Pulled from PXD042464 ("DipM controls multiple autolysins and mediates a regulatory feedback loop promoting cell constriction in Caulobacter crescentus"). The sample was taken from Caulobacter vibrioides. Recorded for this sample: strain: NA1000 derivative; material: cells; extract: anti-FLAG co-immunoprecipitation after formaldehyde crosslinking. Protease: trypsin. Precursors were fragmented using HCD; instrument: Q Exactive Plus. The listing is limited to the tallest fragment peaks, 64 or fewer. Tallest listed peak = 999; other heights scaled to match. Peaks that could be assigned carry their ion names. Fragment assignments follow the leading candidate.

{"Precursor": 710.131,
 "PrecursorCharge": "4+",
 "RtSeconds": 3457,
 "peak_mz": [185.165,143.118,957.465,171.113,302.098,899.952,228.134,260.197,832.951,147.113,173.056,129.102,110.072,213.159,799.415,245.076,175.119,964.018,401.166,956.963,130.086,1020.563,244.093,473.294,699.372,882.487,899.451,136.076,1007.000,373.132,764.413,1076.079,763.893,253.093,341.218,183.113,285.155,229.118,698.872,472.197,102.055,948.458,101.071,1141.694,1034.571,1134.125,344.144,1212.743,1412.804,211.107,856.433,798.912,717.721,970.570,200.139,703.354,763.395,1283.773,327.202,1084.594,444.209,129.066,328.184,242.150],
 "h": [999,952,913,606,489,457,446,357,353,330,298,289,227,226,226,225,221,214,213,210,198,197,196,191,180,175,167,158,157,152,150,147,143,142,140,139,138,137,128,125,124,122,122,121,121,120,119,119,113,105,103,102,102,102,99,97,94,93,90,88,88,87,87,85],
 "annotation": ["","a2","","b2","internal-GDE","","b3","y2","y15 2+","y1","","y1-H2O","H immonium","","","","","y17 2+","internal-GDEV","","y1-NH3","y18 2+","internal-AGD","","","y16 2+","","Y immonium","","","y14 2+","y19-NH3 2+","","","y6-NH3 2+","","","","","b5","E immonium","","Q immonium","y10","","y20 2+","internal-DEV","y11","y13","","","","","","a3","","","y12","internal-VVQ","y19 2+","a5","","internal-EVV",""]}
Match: VAGDEVVQLYVHDEAASVTRPVLELK (secure, 99%)
Mods: none
Chemical formula: C126H205N33O41
Bond coverage: 16 of 25
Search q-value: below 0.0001
Protein: beta-glucosidase (CCNA_03149, A0A0H3CBJ4)
Protein positions: 722-747
Taxon: Caulobacter vibrioides
Observed mass: 2836.495 Da
Stretches of unproven order: V1-A2, D4-E5, S17-E24